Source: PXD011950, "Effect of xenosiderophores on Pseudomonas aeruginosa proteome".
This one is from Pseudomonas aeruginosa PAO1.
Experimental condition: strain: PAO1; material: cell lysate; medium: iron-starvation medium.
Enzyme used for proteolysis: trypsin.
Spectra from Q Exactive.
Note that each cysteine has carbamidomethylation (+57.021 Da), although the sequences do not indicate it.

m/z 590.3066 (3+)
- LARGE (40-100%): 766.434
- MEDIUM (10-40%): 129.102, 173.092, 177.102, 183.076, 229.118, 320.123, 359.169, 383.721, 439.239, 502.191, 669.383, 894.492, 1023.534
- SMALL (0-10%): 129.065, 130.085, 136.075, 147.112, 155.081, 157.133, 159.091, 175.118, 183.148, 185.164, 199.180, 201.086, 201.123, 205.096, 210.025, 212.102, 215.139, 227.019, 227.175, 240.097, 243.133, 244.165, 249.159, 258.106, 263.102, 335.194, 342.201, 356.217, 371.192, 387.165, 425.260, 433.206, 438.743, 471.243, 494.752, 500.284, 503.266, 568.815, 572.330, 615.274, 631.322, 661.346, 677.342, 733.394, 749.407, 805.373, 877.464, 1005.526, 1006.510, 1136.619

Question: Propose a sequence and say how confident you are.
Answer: EAGFDLLEQPPFHLR
Confidence: 0.99

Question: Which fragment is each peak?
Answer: y1 at 175.118, y3 at 425.260, y4 at 572.330, y5 at 669.383, y5^2 at 335.194, y6 at 766.434, y6^2 at 383.721, y7 at 894.492, y8 at 1023.534, y9 at 1136.619, y9^2 at 568.815, b2 at 201.086, b3 at 258.106, y6-17 at 749.407, y7-17 at 877.464, y7-17^2 at 439.239, y8-18 at 1005.526, y8-17 at 1006.510, y8-18^2 at 503.266, b2-18 at 183.076, b3-18 at 240.097, b4-18 at 387.165, b5-18 at 502.191, b6-18 at 615.274, a2 at 173.092, AG internal at 129.065, GF-28 internal at 177.102, LL-28 internal at 199.180, DL-28 internal at 201.123, GF internal at 205.096, LE-28 internal at 215.139, LL internal at 227.175, DL internal at 229.118, LE internal at 243.133, FD internal at 263.102, GFD internal at 320.123, DLL internal at 342.201, LLE internal at 356.217, LEQ internal at 371.192, GFDL internal at 433.206, DLLE internal at 471.243